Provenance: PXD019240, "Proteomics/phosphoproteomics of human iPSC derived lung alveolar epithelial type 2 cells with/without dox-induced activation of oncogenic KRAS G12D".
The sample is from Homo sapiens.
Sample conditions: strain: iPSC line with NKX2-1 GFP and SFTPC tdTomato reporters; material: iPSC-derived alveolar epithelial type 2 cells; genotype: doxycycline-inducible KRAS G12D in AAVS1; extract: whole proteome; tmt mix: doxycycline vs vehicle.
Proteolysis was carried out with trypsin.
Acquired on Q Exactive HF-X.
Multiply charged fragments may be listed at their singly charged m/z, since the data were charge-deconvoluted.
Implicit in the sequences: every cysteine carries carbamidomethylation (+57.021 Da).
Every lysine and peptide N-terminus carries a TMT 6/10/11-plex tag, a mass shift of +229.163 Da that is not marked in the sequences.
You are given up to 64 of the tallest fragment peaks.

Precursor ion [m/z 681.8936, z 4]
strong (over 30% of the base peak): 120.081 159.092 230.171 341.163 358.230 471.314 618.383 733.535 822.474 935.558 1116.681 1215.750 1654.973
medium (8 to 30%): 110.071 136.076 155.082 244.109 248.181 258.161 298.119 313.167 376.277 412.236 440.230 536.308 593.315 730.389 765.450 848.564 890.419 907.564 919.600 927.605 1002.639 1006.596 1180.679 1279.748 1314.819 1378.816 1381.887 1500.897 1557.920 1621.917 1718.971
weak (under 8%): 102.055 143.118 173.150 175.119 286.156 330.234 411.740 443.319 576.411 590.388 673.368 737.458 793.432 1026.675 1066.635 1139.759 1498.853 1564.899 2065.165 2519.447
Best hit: QIFFGLAPGWVVNM(ox)ADKK (confident)
PTMs: oxidation on M14 | Elemental formula: C120[13C]12H205N26[15N]3O30S | Theoretical neutral mass: 2723.5442 Da | Mass error: +0.4 ppm | Cleavages seen: 17 of 17 | Protein match: Large ribosomal subunit protein uL15m (MRPL15, Q9P015) | Position in protein: 264-281 | Order not shown by the fragments: none
Assigned peaks:
mz,ion
822.47,b(5)+
230.17,whole tag
159.09,Imm-W
120.08,Imm-F
1215.75,y(7)-CH4SO+
618.38,b(3)+
341.16,int(PGW)
733.54,y(2)+
471.31,b(2)+
1116.68,y(6)-CH4SO+
1654.97,y(11)-CH4SO+
935.56,b(6)+
358.23,b(1)+
1314.82,y(8)-CH4SO+
1279.75,y(7)+
765.45,b(4)+
376.28,y(1)+
1180.68,y(6)+
1006.60,b(7)+
440.23,int(PGWV)
919.60,y(4)+
1718.97,y(11)+
1557.92,y(10)-CH4SO+
155.08,int(PG)
1002.64,y(5)-CH4SO+
1378.82,y(8)+
907.56,a(6)+
244.11,int(GW)
1500.90,y(9)-CH4SO+
1621.92,y(10)+
258.16,int(WV-CO)
848.56,y(3)+
590.39,a(3)+
443.32,a(2)+
330.23,a(1)+
1066.64,y(5)+
1564.90,y(9)+
737.46,a(4)+
286.16,int(WV)